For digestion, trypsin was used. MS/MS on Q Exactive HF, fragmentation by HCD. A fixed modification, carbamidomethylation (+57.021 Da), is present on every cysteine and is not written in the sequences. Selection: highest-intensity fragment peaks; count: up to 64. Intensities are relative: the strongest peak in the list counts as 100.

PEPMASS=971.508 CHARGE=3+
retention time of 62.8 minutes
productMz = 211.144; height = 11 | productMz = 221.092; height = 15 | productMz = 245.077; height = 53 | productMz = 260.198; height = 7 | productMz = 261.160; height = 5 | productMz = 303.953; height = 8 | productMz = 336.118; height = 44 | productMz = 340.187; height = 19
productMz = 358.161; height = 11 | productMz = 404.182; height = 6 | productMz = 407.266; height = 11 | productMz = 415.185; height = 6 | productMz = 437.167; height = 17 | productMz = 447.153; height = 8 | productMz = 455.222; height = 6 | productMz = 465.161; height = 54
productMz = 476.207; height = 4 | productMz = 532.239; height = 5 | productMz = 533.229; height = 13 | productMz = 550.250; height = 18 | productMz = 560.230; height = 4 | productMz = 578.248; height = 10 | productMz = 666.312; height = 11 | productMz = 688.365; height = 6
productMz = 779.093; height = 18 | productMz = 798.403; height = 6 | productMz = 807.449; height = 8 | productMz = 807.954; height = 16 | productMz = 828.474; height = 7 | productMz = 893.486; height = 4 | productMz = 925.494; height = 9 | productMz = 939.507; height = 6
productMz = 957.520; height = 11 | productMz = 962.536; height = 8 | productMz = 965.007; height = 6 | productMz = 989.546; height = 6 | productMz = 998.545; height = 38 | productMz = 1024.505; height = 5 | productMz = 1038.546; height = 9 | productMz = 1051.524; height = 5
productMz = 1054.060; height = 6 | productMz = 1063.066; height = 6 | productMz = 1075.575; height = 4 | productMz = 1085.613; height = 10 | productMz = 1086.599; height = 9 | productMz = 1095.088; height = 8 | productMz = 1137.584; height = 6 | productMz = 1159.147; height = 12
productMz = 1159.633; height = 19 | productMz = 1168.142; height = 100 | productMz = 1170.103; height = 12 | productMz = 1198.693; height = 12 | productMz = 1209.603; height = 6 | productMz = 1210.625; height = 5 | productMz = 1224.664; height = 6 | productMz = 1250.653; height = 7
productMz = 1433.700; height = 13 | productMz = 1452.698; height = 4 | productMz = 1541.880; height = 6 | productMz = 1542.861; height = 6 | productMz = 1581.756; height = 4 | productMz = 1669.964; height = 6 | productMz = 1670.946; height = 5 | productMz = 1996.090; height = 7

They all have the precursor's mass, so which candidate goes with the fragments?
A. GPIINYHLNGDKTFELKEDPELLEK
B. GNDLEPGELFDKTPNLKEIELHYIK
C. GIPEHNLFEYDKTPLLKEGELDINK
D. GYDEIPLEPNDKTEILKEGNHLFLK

Candidate D, GYDEIPLEPNDKTEILKEGNHLFLK. Matched b and y ions by option: 1 for A, 1 for B, 4 for C and 17 for D.

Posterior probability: 99%
Ions assigned: 211.14 int(IP), 221.09 b2, 245.08 int(DE), 260.20 y2, 261.16 int(LF), 336.12 b3, 340.19 int(EIP), 358.16 int(DEI), 407.27 y3, 437.17 a4, 447.15 b4-H2O, 455.22 int(PNDK), 465.16 b4, 550.25 a5, 560.23 b5-H2O, 578.25 b5, 666.31 int(PLEPND), 828.47 y7, 939.51 y8-H2O, 957.52 y8, 989.55 y17-H2O^2, 998.55 y17^2, 1054.06 y18-H2O^2, 1063.07 y18^2, 1085.61 y9, 1159.15 y20-H2O^2, 1159.63 y20-NH3^2, 1168.14 y20^2, 1198.69 y10, 1224.66 y21^2, 1541.88 y13, 1669.96 y14, 1996.09 y17